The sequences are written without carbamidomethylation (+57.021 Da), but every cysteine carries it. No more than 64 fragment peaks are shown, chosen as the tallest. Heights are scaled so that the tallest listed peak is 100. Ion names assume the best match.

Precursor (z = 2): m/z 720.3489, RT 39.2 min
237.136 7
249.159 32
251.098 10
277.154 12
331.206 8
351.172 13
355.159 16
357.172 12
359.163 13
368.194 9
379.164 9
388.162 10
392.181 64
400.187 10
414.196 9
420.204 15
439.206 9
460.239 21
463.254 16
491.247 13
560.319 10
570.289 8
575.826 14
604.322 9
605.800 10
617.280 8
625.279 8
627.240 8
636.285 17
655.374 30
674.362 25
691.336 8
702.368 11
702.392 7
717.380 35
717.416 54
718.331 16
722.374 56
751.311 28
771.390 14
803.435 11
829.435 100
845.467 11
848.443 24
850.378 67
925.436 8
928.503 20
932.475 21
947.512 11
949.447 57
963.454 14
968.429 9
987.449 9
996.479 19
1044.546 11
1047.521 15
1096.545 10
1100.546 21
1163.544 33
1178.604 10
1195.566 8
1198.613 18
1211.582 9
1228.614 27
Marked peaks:
m/z 420.204: y4
m/z 636.285: y6 +SE
m/z 751.311: y7 +D
m/z 850.378: y8 +V
m/z 949.447: y9 +V
m/z 1163.544: y11 +DV
m/z 277.154: b2 +LY
m/z 392.181: b3 +D
m/z 491.247: b4 +V
m/z 249.159: a2
m/z 463.254: a4
Call: LYDVVVDSEDTGK
Match confidence: 99%
Molecular formula: C62H98N14O25; Calculated mass: 1438.6828 Da; Error: +0.3 ppm; Explained intensity: 29%; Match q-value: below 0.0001; Measured neutral mass: 1438.683 Da; Residues the ladder does not order: L1-Y2, S8-E9, D10-K13
Further peaks fit a co-eluting peptide: IVQGDVPQALMNR (2+), giving y5 604.322, y7 829.435, y8 928.503, y10 1100.546, y11 1228.614

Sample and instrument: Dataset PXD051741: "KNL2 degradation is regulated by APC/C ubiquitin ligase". Taxon: Arabidopsis thaliana. Sample details: extract: IgG bead affinity purification, in-gel tryptic digest. Digestion of the proteins employed trypsin. The instrument in this experiment was maXis.